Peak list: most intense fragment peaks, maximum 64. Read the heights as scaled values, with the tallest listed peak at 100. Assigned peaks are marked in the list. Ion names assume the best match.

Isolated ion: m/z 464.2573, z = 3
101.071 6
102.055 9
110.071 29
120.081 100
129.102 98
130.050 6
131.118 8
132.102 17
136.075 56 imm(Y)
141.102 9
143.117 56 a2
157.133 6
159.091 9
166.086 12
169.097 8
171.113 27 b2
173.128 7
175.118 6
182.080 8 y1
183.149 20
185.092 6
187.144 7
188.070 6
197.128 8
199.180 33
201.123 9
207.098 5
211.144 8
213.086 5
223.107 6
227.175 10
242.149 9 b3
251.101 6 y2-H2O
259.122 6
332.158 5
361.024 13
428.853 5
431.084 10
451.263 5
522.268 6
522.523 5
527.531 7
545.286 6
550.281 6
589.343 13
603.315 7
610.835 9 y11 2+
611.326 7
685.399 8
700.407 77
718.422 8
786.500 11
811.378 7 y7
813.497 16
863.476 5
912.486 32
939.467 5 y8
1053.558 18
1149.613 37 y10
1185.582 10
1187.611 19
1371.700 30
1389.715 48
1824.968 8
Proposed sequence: GLAPLKALDDKSY 0.90
Elemental formula: C63H103N15O20; Matched intensity: 21%; Bond coverage: 5 of 12; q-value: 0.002; Protein: Alkaline phosphatase (Alpi, F8VPQ6); Residues: 396-408; Protein's organism: Mus musculus; Measured neutral mass: 1389.750 Da

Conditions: In terms of species, the sample is from Mus musculus. Conditions of this sample: extract: 80% acetonitrile supernatant, HLB solid phase extraction, reduced and alkylated peptides. The peptides were not produced by a protease digestion step. Acquisition instrument: Q Exactive.